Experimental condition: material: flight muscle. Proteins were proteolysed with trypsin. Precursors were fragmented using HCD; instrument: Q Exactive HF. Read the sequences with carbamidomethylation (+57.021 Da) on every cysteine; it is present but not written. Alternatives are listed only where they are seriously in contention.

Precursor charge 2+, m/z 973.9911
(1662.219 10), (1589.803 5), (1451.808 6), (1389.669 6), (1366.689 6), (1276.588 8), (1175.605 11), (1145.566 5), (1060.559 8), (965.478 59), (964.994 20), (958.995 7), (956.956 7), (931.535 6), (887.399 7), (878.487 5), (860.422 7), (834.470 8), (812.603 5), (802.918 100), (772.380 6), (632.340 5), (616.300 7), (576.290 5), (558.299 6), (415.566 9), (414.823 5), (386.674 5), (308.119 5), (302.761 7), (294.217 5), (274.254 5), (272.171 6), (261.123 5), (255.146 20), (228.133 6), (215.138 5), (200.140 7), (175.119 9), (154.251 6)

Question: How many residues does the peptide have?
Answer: 16 residues long.

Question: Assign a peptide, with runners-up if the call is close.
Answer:
#1 NLDSWRDEFLIQASPR (prob. 0.99)

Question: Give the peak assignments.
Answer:
175.12  y1 +R
272.17  y2 +P
558.30  y5 +QAS
931.54  y8 +FLI
1060.56  y9 +E
1175.61  y10 +D
802.92  y13^2 +SWR
860.42  y14^2 +D
228.13  b2 +NL
772.38  b6
887.40  b7 +D
1276.59  b10 +EFL
1389.67  b11 +I
255.15  y2-NH3
200.14  a2
964.99  precursor-H2O^2
965.48  precursor-NH3^2

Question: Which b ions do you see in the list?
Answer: b2, b6, b7, b10 and b11.

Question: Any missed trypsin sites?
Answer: Cleavage was missed after R6, for a total of 1.